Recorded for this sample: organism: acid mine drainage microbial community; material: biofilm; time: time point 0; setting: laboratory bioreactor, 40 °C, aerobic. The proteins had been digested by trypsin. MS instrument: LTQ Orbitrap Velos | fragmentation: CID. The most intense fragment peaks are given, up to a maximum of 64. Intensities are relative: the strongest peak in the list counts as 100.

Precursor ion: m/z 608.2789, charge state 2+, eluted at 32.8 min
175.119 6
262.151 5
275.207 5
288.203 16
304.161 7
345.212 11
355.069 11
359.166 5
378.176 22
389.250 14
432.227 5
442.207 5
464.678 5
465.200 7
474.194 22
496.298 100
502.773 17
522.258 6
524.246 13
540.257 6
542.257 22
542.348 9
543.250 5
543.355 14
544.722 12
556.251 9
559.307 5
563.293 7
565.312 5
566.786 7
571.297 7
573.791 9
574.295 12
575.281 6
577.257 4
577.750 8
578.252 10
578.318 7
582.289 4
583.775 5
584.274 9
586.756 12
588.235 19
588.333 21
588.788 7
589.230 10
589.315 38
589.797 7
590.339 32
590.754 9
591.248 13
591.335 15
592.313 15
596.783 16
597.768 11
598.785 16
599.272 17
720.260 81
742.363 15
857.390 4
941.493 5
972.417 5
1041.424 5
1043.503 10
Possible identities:
* SRDDMDHAIR 99%
Formula: C47H78N18O18S
Bonds covered: 6 of 9
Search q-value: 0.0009
Observed mass: 1214.543 Da
Order not shown by the fragments: S1-R2, M5-D6, H7-A8
Peak annotations: {"175.119": "y1", "288.203": "y2", "359.166": "b3", "464.678": "b8 2+", "474.194": "b4", "496.298": "y4", "556.251": "y9-NH3 2+", "599.272": "parent-H2O 2+", "720.260": "b6", "742.363": "y6", "857.390": "y7", "972.417": "y8"}